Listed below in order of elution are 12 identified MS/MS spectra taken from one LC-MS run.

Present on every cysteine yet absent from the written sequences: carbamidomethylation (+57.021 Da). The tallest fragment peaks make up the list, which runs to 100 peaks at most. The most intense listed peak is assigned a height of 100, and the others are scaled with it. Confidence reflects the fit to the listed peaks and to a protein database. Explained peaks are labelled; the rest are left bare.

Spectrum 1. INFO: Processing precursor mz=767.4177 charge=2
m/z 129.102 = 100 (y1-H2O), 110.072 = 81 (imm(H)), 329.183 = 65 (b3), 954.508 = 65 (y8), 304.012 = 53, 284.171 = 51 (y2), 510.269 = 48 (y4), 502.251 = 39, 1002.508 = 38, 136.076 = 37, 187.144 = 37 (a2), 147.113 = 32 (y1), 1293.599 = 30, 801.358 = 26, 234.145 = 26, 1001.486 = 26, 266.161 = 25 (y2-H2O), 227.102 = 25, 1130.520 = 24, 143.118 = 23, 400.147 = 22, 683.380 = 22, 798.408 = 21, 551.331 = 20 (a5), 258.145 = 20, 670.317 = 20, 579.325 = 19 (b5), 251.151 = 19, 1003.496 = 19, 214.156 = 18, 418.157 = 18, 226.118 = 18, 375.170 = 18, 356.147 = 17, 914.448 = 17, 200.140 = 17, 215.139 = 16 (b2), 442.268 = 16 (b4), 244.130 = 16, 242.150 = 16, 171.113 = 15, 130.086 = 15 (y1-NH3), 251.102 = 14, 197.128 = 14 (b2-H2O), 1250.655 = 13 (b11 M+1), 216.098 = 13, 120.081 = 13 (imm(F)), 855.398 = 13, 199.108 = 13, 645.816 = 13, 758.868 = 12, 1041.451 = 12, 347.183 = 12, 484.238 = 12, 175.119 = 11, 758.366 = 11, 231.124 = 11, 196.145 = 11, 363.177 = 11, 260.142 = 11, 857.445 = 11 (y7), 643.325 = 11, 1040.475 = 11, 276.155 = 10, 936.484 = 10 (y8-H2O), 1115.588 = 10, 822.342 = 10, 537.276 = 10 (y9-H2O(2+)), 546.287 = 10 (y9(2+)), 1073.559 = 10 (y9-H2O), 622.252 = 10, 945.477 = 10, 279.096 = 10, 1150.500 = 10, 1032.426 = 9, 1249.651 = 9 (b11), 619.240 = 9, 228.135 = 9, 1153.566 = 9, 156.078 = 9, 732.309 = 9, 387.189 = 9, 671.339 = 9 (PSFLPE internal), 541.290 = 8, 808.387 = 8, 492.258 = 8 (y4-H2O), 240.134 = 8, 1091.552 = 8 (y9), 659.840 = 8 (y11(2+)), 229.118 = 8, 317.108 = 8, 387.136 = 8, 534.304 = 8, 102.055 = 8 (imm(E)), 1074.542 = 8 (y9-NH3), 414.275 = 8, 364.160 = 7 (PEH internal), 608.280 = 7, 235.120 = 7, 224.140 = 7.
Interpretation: TINIHPSFLPEHK selected as M+1 (very high, 99%)
Source protein: Phosphoribosylglycinamide formyltransferase (purN, A0AAI8MNT9) | Location: 113-125

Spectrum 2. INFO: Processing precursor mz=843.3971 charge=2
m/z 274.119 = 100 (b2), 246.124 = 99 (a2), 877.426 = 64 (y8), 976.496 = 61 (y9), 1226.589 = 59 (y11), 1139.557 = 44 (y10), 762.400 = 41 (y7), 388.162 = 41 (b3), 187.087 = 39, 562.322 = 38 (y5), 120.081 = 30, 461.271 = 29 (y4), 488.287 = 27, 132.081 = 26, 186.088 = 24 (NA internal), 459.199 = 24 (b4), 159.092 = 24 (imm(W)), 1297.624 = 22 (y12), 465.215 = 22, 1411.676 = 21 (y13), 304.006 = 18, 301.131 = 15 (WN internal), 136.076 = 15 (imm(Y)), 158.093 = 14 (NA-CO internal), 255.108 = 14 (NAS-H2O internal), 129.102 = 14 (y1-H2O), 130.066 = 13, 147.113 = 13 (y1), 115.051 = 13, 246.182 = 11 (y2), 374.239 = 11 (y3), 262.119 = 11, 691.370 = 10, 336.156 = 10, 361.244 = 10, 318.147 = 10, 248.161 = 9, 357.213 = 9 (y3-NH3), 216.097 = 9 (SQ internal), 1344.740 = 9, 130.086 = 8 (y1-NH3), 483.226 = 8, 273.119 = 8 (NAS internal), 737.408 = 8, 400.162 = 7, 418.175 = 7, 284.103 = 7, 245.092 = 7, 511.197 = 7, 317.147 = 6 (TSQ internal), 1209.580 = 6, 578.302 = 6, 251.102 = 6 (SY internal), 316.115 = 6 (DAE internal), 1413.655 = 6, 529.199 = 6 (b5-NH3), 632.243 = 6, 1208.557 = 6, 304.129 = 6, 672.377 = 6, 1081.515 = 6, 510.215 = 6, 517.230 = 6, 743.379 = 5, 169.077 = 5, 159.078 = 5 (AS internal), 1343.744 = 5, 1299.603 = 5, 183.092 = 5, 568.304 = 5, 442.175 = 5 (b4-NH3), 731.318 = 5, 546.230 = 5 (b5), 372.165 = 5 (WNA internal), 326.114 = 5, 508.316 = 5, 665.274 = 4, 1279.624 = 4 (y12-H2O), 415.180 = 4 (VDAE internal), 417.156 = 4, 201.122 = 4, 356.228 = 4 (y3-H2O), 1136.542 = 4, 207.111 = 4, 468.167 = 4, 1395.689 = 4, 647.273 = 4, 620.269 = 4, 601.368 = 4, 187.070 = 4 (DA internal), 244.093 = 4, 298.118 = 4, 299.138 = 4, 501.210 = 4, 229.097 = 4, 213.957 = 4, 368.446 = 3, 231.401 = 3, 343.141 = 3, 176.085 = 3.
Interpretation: SWNASYVDAETSQVK selected as M+1 (very high, 99%)

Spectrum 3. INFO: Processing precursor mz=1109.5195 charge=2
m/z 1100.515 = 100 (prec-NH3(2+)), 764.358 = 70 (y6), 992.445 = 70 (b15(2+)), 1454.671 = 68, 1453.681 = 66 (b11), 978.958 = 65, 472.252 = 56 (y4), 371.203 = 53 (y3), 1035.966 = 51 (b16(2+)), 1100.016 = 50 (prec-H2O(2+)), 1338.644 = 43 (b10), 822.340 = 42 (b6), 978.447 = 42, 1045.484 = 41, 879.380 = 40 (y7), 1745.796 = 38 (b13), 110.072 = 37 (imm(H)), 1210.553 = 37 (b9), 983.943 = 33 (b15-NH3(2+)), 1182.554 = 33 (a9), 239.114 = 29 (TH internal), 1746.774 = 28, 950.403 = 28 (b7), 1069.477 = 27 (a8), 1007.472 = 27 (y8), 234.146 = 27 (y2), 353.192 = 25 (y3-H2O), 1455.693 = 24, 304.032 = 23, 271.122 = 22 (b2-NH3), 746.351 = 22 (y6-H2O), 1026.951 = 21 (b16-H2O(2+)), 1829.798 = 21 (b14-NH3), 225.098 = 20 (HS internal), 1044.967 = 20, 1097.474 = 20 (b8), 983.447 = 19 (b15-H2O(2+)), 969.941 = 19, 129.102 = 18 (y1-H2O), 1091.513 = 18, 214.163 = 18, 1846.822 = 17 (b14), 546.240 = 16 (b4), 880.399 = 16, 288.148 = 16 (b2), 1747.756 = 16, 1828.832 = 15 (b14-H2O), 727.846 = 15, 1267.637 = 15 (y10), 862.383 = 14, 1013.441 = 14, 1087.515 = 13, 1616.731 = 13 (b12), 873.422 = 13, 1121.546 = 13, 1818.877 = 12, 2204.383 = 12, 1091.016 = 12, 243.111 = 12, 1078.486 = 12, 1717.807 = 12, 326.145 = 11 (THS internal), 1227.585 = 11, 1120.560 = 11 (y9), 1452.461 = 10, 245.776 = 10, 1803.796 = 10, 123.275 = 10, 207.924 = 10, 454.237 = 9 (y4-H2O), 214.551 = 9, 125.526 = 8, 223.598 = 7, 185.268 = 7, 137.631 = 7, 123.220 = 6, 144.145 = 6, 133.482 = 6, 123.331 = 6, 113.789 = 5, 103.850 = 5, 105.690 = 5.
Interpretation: MREEFEQFIKDYETHSK selected as M+1 (very high, 99%)
Source protein: Aconitate hydratase B (acnB, A0AAI8QH17) | Location: 1-17

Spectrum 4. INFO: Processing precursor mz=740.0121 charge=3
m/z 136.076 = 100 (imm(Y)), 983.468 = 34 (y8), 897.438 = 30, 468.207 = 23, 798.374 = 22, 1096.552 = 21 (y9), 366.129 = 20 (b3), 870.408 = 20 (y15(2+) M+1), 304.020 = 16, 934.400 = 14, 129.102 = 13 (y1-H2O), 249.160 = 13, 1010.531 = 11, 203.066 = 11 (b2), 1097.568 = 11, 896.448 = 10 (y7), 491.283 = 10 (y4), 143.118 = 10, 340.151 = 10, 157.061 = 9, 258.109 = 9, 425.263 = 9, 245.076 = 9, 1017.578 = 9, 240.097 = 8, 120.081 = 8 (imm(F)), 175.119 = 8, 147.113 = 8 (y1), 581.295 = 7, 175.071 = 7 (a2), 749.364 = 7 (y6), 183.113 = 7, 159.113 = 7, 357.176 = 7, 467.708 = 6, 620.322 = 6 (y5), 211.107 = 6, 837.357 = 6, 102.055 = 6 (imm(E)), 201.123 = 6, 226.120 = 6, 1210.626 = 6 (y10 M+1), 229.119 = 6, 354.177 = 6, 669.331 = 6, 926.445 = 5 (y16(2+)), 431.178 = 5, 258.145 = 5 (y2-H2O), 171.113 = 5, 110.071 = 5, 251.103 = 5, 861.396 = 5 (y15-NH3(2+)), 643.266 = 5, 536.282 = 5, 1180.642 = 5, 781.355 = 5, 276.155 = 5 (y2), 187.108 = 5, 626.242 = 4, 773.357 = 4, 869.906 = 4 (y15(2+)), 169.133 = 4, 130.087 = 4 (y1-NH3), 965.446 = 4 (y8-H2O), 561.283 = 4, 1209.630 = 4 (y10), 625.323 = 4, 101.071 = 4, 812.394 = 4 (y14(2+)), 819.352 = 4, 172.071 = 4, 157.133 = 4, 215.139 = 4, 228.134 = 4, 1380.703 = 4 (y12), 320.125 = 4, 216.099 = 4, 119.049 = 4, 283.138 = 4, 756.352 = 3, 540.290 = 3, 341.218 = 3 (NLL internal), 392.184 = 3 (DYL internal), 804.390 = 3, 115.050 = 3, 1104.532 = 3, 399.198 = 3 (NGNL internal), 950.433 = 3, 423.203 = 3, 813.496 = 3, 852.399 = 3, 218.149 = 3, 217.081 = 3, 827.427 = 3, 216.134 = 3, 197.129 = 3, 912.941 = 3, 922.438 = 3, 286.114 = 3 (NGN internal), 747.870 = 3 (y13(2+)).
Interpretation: SDYLDENGNLLSFEESKEK selected as M+1 (very high, 99%)

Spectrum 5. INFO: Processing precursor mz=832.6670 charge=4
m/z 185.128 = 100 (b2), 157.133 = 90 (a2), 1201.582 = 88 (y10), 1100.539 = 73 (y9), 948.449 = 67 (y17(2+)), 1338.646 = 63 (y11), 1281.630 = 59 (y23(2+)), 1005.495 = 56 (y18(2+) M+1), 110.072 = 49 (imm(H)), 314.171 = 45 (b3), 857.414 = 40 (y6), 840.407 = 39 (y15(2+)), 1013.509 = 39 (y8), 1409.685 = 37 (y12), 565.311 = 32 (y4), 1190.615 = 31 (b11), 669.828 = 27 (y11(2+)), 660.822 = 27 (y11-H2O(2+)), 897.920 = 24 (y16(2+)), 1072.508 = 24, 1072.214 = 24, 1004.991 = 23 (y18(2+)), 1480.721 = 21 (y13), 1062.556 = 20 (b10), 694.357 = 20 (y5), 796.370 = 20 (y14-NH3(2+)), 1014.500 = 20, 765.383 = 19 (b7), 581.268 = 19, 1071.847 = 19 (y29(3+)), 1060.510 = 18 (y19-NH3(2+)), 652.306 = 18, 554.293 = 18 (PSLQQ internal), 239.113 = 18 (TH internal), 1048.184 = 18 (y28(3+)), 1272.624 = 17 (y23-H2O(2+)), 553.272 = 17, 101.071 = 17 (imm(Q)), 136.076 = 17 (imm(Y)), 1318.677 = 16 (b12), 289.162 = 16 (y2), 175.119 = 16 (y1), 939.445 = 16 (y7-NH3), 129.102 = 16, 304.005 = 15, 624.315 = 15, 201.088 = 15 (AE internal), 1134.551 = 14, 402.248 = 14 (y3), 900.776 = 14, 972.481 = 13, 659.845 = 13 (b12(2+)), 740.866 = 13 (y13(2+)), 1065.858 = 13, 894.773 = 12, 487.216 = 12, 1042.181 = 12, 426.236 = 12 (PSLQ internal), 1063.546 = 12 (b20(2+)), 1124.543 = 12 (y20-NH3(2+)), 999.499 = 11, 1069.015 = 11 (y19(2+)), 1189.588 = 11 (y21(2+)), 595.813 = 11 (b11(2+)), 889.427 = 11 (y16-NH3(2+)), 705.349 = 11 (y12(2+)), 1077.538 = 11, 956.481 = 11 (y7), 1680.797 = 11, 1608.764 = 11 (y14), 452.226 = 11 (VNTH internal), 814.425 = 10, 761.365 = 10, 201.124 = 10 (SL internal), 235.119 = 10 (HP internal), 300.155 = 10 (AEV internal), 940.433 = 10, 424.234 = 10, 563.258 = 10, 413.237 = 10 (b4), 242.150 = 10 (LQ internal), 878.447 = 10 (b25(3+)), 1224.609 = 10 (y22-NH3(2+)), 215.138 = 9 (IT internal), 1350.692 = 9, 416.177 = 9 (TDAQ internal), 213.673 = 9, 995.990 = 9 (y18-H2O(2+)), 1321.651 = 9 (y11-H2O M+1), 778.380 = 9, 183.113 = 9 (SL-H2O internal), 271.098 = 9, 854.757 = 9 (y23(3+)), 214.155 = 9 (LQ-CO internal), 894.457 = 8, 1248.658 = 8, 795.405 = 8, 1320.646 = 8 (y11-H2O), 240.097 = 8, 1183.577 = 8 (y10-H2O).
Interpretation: IAEVNTHPSLQQITDAQAAHTSGVYEYINR selected as M+1 (very high, 99%)
Source protein: Methyl-accepting transducer domain-containing protein (HCBAA847_0956, A0AAI8MMU7) | Location: 258-287

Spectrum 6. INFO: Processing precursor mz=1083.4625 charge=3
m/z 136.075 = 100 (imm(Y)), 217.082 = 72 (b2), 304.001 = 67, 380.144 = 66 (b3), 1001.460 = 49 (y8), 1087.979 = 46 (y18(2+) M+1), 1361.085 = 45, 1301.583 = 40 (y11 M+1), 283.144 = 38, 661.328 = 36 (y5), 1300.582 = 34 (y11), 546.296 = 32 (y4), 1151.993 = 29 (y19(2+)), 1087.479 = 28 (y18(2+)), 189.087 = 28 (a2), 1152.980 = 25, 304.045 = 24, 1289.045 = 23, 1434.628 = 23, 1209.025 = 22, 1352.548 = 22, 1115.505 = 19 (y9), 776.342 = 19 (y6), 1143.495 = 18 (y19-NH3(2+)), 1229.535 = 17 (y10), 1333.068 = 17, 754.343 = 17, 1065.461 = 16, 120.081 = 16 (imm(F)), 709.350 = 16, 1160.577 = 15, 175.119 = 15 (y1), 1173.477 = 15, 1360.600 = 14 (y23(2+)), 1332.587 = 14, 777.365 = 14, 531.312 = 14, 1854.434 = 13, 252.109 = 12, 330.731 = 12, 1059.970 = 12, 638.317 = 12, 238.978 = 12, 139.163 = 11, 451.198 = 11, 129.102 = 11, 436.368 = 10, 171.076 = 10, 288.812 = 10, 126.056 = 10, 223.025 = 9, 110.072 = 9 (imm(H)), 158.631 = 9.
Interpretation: SEYFGSCIEGCVFCHIANNPQDDEKNR selected as M+2 (high, 90%); SEYFGSCIEGCVFCHIAN[Deamidated]NPQDDEKNR selected as M+1 (very low, 10%)
Source protein: Histidine triad domain protein (HCBAA847_0696, A0AAI8QGN9) | Location: 10-36

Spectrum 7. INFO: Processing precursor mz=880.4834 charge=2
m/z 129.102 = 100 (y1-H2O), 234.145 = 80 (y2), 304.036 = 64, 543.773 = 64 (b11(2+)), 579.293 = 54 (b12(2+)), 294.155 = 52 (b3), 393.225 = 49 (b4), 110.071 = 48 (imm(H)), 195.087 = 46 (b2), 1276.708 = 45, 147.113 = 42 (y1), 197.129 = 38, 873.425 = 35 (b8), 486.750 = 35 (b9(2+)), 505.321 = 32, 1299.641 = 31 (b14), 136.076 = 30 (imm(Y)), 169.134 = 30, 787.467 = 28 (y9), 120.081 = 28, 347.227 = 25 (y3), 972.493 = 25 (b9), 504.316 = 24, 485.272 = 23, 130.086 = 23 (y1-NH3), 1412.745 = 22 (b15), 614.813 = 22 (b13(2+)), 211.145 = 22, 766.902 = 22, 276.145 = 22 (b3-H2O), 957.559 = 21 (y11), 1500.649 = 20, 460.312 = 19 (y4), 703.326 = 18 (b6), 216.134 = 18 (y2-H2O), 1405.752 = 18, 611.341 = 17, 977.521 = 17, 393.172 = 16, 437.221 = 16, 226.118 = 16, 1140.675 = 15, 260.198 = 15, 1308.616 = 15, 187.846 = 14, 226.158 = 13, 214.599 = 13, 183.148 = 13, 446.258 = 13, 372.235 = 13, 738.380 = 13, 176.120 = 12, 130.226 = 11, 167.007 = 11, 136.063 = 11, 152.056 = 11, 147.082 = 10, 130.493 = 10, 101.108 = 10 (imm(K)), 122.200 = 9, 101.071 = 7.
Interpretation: HGVVYM[Oxidation]VAVGGAAALISK selected as M+1 (very high, 99%)
Source protein: Fumarate hydratase (HCBAA847_0870, A0AAI8MM29) | Location: 118-135

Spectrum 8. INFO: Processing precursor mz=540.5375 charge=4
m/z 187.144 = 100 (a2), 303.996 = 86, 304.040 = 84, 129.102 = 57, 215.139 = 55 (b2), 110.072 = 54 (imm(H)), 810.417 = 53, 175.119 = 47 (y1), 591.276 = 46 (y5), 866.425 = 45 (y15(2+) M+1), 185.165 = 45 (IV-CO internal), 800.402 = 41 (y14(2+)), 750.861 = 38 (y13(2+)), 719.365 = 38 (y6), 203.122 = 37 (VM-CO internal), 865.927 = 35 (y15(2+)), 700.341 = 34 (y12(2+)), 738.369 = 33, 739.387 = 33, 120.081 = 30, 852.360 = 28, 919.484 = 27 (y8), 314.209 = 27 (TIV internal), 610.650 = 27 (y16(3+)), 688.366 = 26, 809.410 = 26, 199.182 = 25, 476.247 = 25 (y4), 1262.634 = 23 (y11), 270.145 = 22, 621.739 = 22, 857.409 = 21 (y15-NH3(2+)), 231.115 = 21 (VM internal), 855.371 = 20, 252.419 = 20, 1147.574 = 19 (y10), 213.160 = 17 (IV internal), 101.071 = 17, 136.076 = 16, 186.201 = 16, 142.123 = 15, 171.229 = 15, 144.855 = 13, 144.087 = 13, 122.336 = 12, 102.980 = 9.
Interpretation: ITIVMVTHDLDSIKDSVDR selected as M+2 (very high, 99%)
Source protein: ABC transporter ATP-binding protein (HCBAA847_2356, A0AAI8MQK8) | Location: 192-210

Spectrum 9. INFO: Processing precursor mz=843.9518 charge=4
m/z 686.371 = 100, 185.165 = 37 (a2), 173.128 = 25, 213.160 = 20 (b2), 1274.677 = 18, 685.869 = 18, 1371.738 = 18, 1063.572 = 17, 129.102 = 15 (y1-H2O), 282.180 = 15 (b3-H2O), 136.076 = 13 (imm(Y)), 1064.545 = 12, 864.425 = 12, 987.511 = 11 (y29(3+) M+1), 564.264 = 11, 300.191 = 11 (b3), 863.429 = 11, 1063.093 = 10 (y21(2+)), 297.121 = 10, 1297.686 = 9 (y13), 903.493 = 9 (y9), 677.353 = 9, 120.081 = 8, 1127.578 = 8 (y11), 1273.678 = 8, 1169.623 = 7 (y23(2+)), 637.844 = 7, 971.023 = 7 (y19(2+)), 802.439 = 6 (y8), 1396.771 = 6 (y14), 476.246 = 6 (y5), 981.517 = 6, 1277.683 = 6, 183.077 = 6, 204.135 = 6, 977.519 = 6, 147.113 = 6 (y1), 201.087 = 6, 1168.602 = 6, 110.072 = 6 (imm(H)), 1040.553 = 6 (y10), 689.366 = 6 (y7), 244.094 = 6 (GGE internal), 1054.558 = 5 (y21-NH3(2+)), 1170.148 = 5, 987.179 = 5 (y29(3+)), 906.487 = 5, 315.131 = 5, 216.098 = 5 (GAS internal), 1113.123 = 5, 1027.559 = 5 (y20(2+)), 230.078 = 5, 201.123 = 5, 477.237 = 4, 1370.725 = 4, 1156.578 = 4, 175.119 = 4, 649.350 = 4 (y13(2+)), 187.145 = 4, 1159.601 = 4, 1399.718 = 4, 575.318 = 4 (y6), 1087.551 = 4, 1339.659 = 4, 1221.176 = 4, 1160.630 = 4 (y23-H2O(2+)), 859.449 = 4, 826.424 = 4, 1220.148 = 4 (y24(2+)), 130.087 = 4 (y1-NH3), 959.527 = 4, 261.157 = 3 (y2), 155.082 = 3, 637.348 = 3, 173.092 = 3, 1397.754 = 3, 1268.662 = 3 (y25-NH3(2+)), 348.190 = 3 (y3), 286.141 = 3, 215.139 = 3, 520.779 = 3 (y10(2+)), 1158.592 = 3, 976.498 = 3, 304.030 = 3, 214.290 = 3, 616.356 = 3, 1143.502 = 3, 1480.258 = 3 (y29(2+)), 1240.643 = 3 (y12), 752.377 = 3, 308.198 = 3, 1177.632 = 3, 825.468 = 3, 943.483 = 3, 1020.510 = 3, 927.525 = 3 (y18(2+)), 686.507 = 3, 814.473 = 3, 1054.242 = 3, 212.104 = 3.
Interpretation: IVSIGGEYNTNVALSKDTIVGLSHTLNVGASNK selected as M+1 (high, 95%)

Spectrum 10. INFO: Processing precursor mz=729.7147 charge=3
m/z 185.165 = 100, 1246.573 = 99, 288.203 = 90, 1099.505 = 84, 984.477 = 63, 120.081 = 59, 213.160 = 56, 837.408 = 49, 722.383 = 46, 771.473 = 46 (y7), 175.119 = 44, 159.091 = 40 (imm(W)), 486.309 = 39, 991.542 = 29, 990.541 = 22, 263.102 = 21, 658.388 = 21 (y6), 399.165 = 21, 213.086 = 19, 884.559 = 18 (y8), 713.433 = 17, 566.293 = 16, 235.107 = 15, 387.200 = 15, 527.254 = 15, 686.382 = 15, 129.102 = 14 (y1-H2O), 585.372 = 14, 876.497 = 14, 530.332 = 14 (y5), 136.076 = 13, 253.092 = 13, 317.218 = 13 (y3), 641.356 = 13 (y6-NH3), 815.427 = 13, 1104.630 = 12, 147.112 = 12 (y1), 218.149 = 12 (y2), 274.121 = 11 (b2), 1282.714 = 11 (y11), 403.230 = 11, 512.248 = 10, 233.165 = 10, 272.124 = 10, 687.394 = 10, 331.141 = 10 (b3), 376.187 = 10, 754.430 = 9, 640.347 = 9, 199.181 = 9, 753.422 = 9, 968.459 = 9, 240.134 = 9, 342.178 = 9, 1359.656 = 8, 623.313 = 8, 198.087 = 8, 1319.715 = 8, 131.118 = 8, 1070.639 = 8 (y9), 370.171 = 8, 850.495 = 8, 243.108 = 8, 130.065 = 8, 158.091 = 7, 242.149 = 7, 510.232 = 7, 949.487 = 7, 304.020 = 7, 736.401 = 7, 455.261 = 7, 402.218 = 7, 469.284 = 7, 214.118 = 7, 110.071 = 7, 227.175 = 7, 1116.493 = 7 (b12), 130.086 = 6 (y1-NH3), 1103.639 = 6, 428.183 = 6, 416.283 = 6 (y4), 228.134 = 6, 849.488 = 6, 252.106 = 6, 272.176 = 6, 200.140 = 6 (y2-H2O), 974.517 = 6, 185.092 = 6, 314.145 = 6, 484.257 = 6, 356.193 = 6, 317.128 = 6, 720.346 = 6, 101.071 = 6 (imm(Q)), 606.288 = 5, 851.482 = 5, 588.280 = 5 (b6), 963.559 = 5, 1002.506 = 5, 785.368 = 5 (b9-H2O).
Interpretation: LCGVSAGASTPDWIIQNVVAK selected as M+1 (very high, 99%)
Source protein: 4-hydroxy-3-methylbut-2-enyl diphosphate reductase (ispH, A0AAI8MLJ8) | Location: 249-269

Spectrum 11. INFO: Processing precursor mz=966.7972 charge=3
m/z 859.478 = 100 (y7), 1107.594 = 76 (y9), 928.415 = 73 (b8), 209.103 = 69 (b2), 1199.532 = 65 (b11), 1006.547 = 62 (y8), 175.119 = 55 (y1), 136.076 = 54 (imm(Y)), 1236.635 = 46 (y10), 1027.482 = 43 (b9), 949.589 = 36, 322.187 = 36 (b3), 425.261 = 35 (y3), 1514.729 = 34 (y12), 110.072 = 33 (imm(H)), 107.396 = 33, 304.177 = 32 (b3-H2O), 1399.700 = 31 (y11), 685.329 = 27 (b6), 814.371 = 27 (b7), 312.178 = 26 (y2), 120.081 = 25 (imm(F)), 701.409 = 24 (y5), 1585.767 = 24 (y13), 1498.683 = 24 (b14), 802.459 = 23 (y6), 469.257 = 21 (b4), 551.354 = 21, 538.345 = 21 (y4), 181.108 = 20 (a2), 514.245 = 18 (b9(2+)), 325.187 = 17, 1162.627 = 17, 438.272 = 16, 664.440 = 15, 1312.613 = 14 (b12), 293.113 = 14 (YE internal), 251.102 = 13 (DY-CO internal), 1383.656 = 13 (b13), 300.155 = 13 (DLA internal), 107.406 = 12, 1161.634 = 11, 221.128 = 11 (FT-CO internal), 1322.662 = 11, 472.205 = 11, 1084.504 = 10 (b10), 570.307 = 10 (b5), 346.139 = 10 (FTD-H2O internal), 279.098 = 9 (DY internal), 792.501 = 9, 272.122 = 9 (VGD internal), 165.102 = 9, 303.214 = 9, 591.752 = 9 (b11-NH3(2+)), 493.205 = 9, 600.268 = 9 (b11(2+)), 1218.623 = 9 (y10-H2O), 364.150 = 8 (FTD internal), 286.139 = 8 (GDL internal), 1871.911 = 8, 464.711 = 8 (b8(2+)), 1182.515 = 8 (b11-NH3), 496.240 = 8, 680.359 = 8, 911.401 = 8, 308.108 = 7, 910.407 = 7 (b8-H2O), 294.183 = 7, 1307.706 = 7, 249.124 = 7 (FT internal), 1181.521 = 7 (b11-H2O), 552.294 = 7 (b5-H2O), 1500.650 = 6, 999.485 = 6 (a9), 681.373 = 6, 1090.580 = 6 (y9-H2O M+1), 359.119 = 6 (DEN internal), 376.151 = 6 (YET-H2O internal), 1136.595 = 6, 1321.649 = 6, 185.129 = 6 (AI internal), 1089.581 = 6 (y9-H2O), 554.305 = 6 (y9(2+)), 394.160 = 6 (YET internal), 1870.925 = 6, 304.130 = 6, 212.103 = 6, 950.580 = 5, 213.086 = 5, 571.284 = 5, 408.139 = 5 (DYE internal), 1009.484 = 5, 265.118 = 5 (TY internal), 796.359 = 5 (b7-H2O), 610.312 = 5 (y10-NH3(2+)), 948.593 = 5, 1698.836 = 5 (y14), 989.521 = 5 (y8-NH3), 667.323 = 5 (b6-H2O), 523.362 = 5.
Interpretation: HAIFTDENVGDLADYETFGTYILHR selected as M+1 (very high, 99%)
Source protein: 3-octaprenyl-4-hydroxybenzoate decarboxylase (yigC, A0AAI8MNU3) | Location: 393-417

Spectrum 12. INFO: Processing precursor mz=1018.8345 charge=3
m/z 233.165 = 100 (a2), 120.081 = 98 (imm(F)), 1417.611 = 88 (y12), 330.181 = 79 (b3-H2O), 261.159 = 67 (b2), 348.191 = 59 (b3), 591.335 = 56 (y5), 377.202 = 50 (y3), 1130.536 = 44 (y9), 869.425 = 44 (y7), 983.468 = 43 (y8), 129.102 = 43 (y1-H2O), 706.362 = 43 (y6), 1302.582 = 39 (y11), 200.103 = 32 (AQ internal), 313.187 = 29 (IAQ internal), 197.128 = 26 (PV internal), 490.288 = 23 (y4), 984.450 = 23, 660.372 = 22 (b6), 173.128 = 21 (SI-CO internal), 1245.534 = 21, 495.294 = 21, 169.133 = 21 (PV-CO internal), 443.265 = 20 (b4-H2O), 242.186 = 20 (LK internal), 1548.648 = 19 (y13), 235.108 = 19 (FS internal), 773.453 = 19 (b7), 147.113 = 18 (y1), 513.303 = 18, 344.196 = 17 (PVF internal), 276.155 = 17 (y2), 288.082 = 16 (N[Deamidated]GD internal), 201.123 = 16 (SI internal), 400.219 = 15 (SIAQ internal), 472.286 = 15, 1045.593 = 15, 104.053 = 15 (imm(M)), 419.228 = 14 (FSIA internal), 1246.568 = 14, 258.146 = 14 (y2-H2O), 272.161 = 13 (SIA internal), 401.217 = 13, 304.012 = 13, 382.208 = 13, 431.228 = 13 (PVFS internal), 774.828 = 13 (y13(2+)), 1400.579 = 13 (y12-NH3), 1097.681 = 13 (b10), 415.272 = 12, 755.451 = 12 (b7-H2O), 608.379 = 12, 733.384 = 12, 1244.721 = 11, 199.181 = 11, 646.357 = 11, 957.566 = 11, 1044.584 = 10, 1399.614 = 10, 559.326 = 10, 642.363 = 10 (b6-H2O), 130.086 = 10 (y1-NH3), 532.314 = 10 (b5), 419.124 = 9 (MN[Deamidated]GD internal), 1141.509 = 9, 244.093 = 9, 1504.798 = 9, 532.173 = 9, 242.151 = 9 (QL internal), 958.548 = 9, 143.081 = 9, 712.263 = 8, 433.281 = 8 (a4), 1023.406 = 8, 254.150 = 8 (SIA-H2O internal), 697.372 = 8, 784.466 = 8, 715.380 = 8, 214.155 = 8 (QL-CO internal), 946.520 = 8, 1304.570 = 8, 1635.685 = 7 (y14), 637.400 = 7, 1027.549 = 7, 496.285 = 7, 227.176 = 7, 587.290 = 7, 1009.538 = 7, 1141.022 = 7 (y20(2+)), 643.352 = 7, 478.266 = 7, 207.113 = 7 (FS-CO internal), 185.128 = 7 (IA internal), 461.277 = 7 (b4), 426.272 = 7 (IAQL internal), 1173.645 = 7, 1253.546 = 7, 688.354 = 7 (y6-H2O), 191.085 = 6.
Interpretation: LFSIAQLKPVFSSSMN[Deamidated]GDFNYDTLTEK selected as M+1 (high, 90%)

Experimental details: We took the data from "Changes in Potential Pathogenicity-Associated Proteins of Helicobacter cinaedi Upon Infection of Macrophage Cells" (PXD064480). The sample was obtained from Helicobacter cinaedi CCUG 18818 = ATCC BAA-847. The protease here was trypsin. Instrument | Q Exactive HF.